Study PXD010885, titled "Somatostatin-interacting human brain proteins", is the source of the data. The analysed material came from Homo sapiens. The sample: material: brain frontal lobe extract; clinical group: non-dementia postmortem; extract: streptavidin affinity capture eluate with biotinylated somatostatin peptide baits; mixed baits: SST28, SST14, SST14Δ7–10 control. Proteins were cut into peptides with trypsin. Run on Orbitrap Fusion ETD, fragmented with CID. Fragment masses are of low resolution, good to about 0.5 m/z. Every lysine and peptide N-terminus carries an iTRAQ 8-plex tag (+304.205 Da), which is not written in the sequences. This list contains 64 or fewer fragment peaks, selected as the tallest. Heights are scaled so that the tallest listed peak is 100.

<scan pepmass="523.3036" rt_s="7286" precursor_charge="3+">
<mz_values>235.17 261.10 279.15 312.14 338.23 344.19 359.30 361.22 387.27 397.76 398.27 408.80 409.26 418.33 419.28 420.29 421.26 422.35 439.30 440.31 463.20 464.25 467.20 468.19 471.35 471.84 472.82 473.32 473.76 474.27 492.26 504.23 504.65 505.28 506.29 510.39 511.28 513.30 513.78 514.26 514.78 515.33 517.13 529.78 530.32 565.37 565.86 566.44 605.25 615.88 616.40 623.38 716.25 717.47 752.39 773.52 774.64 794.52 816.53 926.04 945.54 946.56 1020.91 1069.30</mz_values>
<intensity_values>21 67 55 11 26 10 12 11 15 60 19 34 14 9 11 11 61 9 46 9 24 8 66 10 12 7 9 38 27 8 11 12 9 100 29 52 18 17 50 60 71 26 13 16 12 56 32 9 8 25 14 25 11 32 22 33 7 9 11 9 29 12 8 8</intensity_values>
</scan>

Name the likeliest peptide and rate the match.
LALDVEIATYR - 99%

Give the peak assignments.
312.14 y5^2+ | 338.23 y2 | 408.80 b5^2+ | 418.33 b1 | 421.26 y3-H2O | 422.35 y3-H2O M+1 | 439.30 y3 | 440.31 y3 M+1 | 471.35 b2-H2O | 473.32 b6^2+ | 492.26 y4-H2O | 510.39 y4 | 511.28 y4 M+1 | 529.78 b7^2+ | 565.37 b8^2+ | 605.25 y5-H2O | 615.88 b9^2+ | 623.38 y5 | 717.47 b4 | 752.39 y6 | 816.53 b5 | 945.54 b6 | 946.56 b6 M+1